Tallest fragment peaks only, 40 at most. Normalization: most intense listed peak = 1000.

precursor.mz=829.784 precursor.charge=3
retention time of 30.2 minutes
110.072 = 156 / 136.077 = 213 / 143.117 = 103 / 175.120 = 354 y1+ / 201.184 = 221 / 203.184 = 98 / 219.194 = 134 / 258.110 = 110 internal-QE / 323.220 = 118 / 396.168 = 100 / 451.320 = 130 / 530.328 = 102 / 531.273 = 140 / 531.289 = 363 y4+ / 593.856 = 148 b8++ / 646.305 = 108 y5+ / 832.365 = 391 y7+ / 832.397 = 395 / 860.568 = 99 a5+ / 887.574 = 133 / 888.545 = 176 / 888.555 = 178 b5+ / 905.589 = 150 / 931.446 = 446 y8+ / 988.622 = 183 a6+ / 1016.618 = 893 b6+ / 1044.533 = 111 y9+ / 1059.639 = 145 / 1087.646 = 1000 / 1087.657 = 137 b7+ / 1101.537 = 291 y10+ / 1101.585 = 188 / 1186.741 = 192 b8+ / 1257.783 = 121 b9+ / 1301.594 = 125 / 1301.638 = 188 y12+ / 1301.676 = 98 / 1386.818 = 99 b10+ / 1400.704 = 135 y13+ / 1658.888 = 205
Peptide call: (itraq8)-RLSVQQAVAEGLVGEDVQER (99%)
Mods: an iTRAQ 8-plex tag on the N-terminus | Formula: C98[13C]7H179N32[15N]O36 | Calculated mass: 2486.3396 Da | Matched intensity: 52% | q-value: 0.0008 | Taxon: Felis catus | Neutral mass: 2486.330 Da

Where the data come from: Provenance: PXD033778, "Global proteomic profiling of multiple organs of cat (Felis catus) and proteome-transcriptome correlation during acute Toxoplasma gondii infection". Species sampled: Felis catus. The sample: time: 7 days post-infection. The enzyme used for digestion was trypsin. Mass spectrometer: TripleTOF 5600.